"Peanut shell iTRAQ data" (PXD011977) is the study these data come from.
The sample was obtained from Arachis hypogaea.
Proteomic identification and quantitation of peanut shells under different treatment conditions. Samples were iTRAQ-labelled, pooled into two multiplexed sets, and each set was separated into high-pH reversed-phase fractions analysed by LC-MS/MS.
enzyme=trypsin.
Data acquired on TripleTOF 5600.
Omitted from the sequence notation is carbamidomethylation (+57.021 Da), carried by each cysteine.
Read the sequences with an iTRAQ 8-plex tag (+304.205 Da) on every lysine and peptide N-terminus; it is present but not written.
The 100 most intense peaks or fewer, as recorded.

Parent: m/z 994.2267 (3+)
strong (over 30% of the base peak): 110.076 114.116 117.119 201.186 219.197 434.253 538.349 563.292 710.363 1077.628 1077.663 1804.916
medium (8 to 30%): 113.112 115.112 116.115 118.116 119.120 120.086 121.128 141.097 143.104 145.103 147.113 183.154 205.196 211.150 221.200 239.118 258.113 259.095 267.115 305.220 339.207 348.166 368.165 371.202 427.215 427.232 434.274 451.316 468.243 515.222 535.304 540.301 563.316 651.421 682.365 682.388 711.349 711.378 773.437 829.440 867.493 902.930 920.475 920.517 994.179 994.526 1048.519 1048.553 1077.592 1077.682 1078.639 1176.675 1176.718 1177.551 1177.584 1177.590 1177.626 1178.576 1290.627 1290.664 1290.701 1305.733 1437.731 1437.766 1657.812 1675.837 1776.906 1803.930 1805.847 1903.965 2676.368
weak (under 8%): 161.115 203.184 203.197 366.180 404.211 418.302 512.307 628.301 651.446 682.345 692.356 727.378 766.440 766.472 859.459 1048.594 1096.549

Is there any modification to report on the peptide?
No, none.

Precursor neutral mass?
2979.658 Da [(m/z − 1.00728) × 3].

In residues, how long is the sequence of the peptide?
20 residues in total.

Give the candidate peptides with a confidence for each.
{"EEFPLQELFTHEVPLTDISK": 0.99}

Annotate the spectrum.
113.112: tag reporter
114.116: tag reporter
115.112: tag reporter
116.115: tag reporter
117.119: tag reporter
118.116: tag reporter
119.120: tag reporter
427.215: internal PLTD
434.253: b1
451.316: y1
468.243: internal PLQE
515.222: internal FTHE
535.304: a2
538.349: y2
540.301: internal PLTDI
563.292: b2
651.446: y3
682.365: a3
692.356: b3-H2O
710.363: b3
766.472: y4
829.440: b11-H2O^2
867.493: y5
920.517: b5
1048.553: b6
1077.663: y7
1176.718: y8
1177.590: b7
1290.701: b8
1305.733: y9
1437.766: b9
1675.837: b11
1776.906: a12
1804.916: b12
1903.965: b13

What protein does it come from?
Enoyl reductase (ER) domain-containing protein (Ahy_B03g068011, A0A445A8Q3), residues 462 to 481 (other genes whose proteins hold it: 2).

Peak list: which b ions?
b1, b2, b3, b5, b6, b7, b8, b9, b11, b12 and b13.

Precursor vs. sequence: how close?
Theory gives m/z 994.2091; the error is then +17.7 ppm.

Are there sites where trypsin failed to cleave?
Missed sites: 0.